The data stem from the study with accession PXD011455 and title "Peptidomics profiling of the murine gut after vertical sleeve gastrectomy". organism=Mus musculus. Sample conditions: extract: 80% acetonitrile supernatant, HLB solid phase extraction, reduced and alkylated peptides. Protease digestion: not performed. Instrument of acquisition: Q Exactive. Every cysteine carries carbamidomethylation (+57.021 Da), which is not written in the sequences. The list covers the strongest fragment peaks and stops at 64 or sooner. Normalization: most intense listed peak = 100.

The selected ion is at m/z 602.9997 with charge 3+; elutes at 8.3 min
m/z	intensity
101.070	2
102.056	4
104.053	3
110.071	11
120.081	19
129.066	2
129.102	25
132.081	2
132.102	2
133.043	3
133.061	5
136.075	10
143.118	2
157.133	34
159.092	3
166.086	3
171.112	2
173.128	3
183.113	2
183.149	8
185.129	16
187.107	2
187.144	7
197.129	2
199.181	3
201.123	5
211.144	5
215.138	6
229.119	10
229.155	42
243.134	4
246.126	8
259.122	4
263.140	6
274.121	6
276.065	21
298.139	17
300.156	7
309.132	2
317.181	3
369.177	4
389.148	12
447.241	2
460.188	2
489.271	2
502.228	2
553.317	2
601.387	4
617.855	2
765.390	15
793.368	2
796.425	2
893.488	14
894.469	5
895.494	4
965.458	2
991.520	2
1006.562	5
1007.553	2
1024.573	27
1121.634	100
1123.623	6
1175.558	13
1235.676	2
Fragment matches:
- y10, 1121.634
- y2, 229.155
- a2, 157.133
- y9, 1024.573
- internal DC, 276.065
- b2, 185.129
- b7-H2O, 765.390
- internal LDC, 389.148
- internal LD, 229.119
- internal CI-CO, 246.126
- b3, 300.156
- internal CI, 274.121
- y2-H2O, 211.144
- internal LD-CO, 201.123
- y9-H2O, 1006.562
- immonium C(cam), 133.043
- b4, 460.188
- y9-NH3, 1007.553
- y11²⁺, 617.855
- y1, 132.102
Suggested sequence: ALDCILPPTRPTDKPL
Match confidence: almost certain, 99%
Other possibilities: -
Modified residues: only the fixed ones; Molecular formula: C80H135N21O24S; Theoretical neutral mass: 1805.9710 Da; Backbone bonds with an ion: 8 of 15; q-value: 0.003; From protein: Elongation factor 1-alpha 1 (Eef1a1, P10126); Protein's organism: Mus musculus; Stretches of unproven order: A1-L2, P8-K14